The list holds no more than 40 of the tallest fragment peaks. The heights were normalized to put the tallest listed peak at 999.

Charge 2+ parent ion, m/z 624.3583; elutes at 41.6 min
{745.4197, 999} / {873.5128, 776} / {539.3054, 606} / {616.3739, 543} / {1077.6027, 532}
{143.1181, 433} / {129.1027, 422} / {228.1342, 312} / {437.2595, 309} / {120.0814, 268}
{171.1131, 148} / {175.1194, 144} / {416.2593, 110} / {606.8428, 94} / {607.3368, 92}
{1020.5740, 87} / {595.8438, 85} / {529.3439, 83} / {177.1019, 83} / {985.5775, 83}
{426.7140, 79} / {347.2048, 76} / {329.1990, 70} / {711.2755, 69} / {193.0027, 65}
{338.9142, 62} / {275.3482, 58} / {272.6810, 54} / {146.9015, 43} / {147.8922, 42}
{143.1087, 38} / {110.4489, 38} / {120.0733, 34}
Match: GIGFKESILQR, very high
Molecular formula: C56H94N16O16
Calculated mass: 1246.7034 Da
Precursor mass error: -1.1 ppm
From protein: Esterase OVCA2 (OVCA2, Q8WZ82)
Protein positions: 155-165
Protein's organism: Homo sapiens
Precursor neutral mass: 1246.702 Da
Order taken from the database: L9-Q10
Fragment assignments:
120.0814: immonium F
143.1181: a2
171.1131: b2
175.1194: y1
228.1342: b3
416.2593: y3
437.2595: y7 2+
529.3439: y4
539.3054: y9 2+
595.8438: y10 2+
616.3739: y5
745.4197: y6
873.5128: y7
1020.5740: y8
1077.6027: y9

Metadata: In terms of species, the sample is from Homo sapiens. Protein digestion was performed with trypsin. Tandem mass spectra were obtained by HCD.